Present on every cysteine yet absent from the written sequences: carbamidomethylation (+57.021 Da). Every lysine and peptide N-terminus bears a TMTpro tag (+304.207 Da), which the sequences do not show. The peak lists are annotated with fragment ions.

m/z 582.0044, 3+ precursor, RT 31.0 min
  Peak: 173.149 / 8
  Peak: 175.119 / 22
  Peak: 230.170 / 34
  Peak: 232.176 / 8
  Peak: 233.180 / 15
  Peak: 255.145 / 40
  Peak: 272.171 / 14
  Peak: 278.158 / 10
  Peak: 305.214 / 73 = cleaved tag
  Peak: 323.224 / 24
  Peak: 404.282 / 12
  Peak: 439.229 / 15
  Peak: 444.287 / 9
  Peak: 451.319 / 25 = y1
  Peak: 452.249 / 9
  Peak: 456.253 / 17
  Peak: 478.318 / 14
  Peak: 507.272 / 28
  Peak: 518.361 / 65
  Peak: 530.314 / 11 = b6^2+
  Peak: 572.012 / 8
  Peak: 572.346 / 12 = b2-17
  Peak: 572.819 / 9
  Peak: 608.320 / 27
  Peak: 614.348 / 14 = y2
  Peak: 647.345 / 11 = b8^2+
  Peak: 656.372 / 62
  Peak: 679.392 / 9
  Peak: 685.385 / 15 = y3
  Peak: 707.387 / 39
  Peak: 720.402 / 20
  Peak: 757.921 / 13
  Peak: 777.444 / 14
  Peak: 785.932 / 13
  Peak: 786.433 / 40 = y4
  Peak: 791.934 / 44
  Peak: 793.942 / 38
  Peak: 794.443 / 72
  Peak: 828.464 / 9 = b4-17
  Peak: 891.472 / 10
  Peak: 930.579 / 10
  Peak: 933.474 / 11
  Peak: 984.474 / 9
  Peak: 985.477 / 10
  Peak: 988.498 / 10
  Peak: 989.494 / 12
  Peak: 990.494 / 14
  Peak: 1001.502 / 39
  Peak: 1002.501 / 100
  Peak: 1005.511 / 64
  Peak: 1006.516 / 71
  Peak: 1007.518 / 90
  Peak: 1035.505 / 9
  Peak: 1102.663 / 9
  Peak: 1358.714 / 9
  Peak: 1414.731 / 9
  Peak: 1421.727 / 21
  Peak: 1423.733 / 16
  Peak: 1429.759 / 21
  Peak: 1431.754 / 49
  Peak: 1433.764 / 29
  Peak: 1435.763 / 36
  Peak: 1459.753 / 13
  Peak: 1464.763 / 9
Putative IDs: {"RQQQLTAM[Dioxidation]K": "tentative"}
Measured neutral mass: 1742.991 Da

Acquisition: The sample was taken from Homo sapiens. The enzyme used for digestion was trypsin. Instrument: Orbitrap Exploris 480 (fragmentation by HCD).